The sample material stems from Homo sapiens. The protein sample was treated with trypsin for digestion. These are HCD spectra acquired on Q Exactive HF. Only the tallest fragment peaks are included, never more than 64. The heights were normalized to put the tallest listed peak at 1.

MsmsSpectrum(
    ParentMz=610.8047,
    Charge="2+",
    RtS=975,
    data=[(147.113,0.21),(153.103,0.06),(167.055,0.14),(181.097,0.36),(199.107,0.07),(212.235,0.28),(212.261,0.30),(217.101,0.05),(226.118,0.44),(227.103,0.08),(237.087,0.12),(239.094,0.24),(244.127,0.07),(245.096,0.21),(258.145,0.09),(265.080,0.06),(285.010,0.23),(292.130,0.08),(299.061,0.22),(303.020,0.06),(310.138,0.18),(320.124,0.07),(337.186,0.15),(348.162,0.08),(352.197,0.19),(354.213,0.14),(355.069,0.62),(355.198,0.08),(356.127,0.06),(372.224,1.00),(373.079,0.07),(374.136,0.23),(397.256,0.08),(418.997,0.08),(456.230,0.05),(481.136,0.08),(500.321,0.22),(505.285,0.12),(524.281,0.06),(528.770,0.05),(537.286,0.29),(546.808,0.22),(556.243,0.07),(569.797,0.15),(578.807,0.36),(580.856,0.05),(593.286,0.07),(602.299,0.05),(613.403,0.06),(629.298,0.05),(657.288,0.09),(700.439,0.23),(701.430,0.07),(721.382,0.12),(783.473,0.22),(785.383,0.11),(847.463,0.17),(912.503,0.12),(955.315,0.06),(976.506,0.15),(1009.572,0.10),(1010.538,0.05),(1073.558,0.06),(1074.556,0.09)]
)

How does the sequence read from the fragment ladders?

Taking the precursor at m/z 610.8047 with its charge of 2+, we get a neutral mass of 1219.595 Da.

y-ion series, C-terminus onward, starting at 19.018 (water plus a proton):
y1 147.113: +128.095 = K
y3 372.224: +225.111 = maybe P + Q; order not shown
y4 500.321: +128.097 = K
y5 613.403: +113.082 = L/I
y6 700.439: +87.036 = S
y7 847.463: +147.024 = M(+15.99)
y8 976.506: +129.043 = E
y9 1073.558: +97.052 = P
Interval from the last y ion to the full peptide (MH+): 147.04 = M(+15.99)

Here is the b series, read from the N-terminus and starting from a proton (1.007):
b2 245.096: +244.089 = maybe D + E, or M(+15.99) + P; order not shown
b3 374.136: +129.040 = E

From these steps alone: M(ox)PEM(ox)SLK[gap 225.111]K. Each L may be isoleucine.

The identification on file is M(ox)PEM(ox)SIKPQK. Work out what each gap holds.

225.111 = PQ (calculated 225.111)
Whole peptide: calculated 1219.594 Da, measured 1219.595.

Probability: 99%
Peak labels: {"147.113": "y1", "181.097": "b2-CH4SO", "217.101": "a2", "245.096": "b2", "258.145": "y2-NH3", "310.138": "b3-CH4SO", "354.213": "y3-H2O", "355.198": "y3-NH3", "356.127": "b3-H2O", "372.224": "y3", "374.136": "b3", "500.321": "y4", "505.285": "y9-CH4SO 2+", "528.770": "y9-NH3 2+", "537.286": "y9 2+", "578.807": "p-CH4SO 2+", "602.299": "p-NH3 2+", "613.403": "y5", "657.288": "b6-CH4SO", "700.439": "y6", "783.473": "y7-CH4SO", "785.383": "b7-CH4SO", "847.463": "y7", "976.506": "y8", "1009.572": "y9-CH4SO", "1073.558": "y9"}